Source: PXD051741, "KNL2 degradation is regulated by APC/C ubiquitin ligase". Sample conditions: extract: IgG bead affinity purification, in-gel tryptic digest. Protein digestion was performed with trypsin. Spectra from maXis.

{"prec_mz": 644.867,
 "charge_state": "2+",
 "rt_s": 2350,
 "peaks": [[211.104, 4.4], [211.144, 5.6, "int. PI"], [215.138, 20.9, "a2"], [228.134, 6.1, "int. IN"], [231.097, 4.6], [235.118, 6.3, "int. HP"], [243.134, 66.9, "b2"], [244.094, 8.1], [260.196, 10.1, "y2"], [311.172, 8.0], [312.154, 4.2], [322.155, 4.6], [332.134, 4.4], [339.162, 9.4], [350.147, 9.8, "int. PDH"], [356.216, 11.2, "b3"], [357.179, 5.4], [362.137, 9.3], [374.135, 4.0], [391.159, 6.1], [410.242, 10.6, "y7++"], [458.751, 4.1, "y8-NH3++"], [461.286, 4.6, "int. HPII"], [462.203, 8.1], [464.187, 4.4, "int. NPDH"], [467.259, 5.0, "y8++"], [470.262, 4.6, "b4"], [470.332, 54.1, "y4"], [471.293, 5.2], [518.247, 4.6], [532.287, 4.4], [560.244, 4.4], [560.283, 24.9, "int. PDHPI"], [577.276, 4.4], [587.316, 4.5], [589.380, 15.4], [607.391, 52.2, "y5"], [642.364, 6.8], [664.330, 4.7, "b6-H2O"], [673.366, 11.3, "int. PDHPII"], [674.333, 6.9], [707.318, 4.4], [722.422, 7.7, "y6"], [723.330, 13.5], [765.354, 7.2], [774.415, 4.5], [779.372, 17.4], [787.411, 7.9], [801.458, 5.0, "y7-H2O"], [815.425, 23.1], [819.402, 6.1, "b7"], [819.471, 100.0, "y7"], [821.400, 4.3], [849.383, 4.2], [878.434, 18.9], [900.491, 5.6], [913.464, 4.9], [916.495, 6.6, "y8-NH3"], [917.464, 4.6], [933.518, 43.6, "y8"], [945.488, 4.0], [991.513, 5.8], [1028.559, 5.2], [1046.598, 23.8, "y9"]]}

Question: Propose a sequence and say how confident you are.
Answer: LEINPDHPIIK
Probability correct: 99%

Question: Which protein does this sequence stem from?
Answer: Heat shock protein 90-5, chloroplastic (HSP90-5, Q9SIF2), residues 675 to 685; it is shared, with other genes numbering 2.